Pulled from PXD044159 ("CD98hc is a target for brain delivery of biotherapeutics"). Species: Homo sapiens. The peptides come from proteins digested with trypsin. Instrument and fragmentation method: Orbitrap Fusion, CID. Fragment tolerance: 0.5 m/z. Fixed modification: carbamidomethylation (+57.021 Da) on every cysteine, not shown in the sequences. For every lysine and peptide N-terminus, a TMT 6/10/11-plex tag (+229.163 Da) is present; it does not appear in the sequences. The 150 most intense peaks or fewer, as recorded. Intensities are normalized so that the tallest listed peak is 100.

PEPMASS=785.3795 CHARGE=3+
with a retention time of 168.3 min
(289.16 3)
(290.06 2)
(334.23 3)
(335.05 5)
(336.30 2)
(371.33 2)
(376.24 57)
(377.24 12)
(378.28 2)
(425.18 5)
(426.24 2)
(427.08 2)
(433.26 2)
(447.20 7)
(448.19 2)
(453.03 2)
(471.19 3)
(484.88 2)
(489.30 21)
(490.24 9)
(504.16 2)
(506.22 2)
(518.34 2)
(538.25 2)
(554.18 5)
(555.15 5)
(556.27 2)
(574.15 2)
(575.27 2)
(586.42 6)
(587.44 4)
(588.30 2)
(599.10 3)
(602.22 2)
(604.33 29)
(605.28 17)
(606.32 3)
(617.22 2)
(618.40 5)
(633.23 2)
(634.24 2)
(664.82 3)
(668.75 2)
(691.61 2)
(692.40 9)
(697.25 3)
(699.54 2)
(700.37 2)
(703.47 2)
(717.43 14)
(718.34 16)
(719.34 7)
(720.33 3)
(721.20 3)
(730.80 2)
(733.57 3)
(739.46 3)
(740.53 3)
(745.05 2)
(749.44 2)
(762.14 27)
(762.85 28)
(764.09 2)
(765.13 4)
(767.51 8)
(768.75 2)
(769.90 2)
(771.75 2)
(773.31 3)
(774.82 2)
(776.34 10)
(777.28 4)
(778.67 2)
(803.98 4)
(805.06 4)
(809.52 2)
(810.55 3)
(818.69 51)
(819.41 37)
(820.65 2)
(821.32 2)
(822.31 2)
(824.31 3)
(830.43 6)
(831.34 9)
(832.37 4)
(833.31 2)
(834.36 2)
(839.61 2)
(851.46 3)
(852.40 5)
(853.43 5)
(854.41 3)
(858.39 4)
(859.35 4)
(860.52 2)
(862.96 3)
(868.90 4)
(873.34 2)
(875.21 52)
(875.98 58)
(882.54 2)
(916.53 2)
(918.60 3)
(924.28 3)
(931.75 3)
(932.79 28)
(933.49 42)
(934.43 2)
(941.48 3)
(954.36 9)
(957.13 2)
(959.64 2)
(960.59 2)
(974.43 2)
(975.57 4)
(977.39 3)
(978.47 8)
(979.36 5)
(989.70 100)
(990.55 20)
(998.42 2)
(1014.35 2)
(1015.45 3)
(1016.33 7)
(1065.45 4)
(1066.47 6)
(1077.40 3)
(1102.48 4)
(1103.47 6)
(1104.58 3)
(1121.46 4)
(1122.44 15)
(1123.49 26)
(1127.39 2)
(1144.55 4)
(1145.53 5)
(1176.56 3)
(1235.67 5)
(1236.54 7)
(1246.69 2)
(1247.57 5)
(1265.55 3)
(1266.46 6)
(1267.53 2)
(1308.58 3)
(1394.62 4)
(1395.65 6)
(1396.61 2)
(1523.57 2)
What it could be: no confident match
Neutral mass: 2353.117 Da